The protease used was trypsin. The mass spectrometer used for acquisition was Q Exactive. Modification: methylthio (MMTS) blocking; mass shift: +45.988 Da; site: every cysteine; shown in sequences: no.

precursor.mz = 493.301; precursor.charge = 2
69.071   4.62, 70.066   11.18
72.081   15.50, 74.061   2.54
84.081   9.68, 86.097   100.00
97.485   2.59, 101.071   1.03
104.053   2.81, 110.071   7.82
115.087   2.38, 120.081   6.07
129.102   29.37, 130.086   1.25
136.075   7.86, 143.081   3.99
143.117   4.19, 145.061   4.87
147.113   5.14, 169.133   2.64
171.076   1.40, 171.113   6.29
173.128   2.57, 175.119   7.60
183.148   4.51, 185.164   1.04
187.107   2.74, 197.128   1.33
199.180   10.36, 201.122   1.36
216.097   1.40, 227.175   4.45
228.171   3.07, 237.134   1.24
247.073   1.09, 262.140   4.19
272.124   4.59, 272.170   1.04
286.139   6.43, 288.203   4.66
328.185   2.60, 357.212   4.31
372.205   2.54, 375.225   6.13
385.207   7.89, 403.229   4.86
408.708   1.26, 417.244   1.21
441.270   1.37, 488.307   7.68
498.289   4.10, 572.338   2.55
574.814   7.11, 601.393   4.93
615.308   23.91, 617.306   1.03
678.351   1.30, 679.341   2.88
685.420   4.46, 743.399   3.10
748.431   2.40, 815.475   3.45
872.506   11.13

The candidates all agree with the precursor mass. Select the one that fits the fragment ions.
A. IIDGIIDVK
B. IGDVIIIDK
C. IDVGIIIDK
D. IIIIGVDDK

B fits best. Matches (b and y ions) = 3 for A, 11 for B, 9 for C and 4 for D.

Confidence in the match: confident
Ion assignments:
147.113  y1 +K
262.140  y2 +D
375.225  y3 +I
488.307  y4 +I
601.393  y5 +I
815.475  y7 +DV
872.506  y8 +G
171.113  b2 +IG
286.139  b3 +D
385.207  b4 +V
498.289  b5 +I
129.102  y1-H2O
130.086  y1-NH3
357.212  y3-H2O
143.117  a2
199.180  internal II-CO
227.175  internal II
272.124  internal GDV
328.185  internal DVI
441.270  internal DVII
72.081  Imm-V
84.081  Imm-K-NH3
86.097  Imm-L/I